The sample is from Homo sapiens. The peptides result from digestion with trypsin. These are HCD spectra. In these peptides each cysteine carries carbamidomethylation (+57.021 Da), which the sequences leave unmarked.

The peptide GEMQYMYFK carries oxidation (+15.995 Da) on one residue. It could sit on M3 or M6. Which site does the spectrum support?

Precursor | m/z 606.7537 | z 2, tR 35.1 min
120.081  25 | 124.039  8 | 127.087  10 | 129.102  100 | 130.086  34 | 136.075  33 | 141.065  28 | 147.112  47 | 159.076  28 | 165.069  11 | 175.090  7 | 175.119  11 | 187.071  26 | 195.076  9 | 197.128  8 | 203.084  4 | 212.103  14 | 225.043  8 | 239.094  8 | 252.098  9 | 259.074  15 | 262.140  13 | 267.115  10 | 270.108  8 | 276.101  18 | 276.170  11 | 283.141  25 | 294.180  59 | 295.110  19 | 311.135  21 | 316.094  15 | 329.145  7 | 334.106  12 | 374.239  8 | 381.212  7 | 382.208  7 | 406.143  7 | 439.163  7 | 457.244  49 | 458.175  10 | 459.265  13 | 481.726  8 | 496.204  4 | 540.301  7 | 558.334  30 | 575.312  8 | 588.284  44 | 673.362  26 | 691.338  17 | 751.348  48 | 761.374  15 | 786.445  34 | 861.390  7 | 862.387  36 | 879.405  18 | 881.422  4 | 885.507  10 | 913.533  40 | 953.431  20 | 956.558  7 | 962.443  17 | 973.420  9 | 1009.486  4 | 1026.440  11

The modification lies on M3, hence GEM(ox)QYMYFK. With the modification on M3 there is a fit to y4 at 588.284, y5 at 751.348 and y6 at 879.405; with it on M6 there is not.

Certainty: almost certain, 99%
Annotated peaks: 120.081 immonium F | 129.102 y1-H2O | 130.086 y1-NH3 | 136.075 immonium Y | 147.112 y1 | 159.076 a2 | 187.071 b2 | 267.115 internal YM-CO | 270.108 b3-CH4SO | 276.101 internal M(ox)Q | 276.170 y2-H2O | 294.180 y2 | 295.110 internal YM | 316.094 b3-H2O | 334.106 b3 | 439.163 internal M(ox)QY | 457.244 y3 | 458.175 internal YMY | 588.284 y4 | 751.348 y5 | 879.405 y6 | 962.443 y7-CH4SO | 1026.440 y7